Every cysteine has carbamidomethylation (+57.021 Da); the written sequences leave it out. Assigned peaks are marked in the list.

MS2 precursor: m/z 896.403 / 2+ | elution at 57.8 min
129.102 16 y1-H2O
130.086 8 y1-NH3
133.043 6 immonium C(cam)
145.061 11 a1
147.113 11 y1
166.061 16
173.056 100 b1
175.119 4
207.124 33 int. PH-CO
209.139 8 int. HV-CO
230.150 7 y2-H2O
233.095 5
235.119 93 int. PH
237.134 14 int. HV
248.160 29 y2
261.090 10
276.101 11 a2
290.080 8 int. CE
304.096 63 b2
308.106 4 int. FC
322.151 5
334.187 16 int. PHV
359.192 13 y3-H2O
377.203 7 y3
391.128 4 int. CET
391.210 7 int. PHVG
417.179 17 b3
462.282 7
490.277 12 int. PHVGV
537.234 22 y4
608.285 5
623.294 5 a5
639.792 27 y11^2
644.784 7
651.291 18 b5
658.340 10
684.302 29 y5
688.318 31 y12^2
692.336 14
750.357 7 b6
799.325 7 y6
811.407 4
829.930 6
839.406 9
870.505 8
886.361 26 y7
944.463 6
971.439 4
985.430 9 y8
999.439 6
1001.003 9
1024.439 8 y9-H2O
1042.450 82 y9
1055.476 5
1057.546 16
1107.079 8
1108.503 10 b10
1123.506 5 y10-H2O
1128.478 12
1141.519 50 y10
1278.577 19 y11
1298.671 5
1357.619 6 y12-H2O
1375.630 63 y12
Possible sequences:
#1 (carb)-EMLPHVGVSDFCETK - confident, 99%
Molecular formula: C76H118N20O26S2 | Share of listed intensity explained: 84% | From protein: DNA-directed RNA polymerase II subunit RPB2 (POLR2B, P30876) | Location: 346-360 | Species: Homo sapiens | Neutral mass: 1790.791 Da | Stretches of unproven order: none

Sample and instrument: Species: Homo sapiens. Experimental condition: clinical group: histologically normal; time: adult; material: CD4+ T cells; extract: basic reversed-phase peptide fractionation; method: basic reversed-phase fractionation, LTQ Orbitrap Elite; fraction: 05. Cleaved with trypsin. Fragmentation technique: HCD.